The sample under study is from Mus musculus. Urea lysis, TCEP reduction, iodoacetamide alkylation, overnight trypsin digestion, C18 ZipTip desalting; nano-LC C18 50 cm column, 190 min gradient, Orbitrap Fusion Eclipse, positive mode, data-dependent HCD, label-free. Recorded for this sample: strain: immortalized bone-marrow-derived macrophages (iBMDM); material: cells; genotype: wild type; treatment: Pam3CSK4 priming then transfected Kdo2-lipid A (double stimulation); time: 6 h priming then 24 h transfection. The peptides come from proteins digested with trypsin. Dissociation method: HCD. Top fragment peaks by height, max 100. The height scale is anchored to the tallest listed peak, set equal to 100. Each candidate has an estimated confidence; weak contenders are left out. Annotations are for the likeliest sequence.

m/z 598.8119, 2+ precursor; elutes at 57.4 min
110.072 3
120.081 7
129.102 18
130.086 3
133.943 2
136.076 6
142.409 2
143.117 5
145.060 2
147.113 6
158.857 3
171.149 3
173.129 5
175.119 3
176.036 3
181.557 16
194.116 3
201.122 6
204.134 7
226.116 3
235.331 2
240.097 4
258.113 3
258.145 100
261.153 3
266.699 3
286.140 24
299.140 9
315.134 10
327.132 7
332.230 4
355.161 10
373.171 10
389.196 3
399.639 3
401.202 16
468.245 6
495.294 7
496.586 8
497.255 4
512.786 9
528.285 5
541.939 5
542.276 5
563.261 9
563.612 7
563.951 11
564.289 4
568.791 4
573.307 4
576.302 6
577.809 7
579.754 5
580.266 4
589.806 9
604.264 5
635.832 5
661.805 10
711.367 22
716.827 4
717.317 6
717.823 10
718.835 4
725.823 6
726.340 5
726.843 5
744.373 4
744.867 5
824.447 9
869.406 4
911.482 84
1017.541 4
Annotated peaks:
- y1, 147.113
- y2, 204.134
- y3, 332.230
- y4, 495.294
- y6, 711.367
- y7, 824.447
- y8, 911.482
- y9++, 512.786
- b2, 286.140
- b3, 373.171
- y1-H2O, 129.102
- y1-NH3, 130.086
- b3-H2O, 355.161
- b4-H2O, 468.245
- a1, 145.060
- a2, 258.145
- parent-H2O++, 589.806
- internal-IS-CO, 173.129
- internal-IS, 201.122
- imm(Y), 136.076
Proposed peptide: (cam)-DISLSEYKGK
Probability: 50%
Other candidates: D(cam)ISLSEYKGK - 35%
Positional isomers that this scan does not fully resolve.